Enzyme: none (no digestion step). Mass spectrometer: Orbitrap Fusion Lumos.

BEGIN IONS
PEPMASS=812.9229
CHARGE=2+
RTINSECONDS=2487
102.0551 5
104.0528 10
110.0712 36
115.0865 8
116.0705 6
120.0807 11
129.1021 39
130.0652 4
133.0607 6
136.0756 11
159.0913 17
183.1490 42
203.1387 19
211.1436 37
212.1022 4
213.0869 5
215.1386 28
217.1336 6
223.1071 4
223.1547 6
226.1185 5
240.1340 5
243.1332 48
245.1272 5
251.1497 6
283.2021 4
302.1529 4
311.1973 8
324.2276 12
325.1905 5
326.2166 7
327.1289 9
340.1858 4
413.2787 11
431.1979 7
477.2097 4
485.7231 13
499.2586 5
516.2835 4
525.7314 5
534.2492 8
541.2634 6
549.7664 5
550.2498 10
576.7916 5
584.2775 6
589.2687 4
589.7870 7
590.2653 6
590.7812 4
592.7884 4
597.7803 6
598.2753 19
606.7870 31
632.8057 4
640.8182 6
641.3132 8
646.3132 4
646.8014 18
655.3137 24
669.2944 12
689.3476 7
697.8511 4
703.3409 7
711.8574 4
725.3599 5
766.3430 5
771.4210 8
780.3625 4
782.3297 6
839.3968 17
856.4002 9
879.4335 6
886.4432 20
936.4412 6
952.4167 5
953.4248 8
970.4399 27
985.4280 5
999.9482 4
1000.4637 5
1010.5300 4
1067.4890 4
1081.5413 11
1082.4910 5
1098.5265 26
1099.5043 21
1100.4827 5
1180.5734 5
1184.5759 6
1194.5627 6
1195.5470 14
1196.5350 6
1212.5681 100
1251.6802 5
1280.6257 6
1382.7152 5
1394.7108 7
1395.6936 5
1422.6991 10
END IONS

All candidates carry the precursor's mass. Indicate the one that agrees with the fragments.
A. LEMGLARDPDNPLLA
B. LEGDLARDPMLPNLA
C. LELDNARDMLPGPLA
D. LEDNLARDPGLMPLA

Select A (LEMGLARDPDNPLLA).

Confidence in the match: 0.99
Fragment annotation: {"102.0551": "immonium E", "104.0528": "immonium M", "183.1490": "internal PL-28", "203.1387": "y(2)", "211.1436": "internal PL", "212.1022": "internal NP", "213.0869": "internal DP", "215.1386": "a(2)", "243.1332": "b(2)", "302.1529": "internal MGL", "324.2276": "internal PLL", "327.1289": "internal PDN", "413.2787": "y(4)", "431.1979": "b(4)", "549.7664": "b(10)^2", "597.7803": "b(11)-18^2", "598.2753": "b(11)-17^2", "606.7870": "b(11)^2", "646.3132": "b(12)-18^2", "646.8014": "b(12)-17^2", "655.3137": "b(12)^2", "703.3409": "b(13)-17^2", "711.8574": "b(13)^2", "771.4210": "b(7)", "886.4432": "b(8)", "1010.5300": "y(9)", "1098.5265": "b(10)", "1184.5759": "a(11)", "1194.5627": "b(11)-18", "1195.5470": "b(11)-17", "1212.5681": "b(11)", "1251.6802": "y(12)", "1382.7152": "y(13)", "1394.7108": "a(13)", "1422.6991": "b(13)"}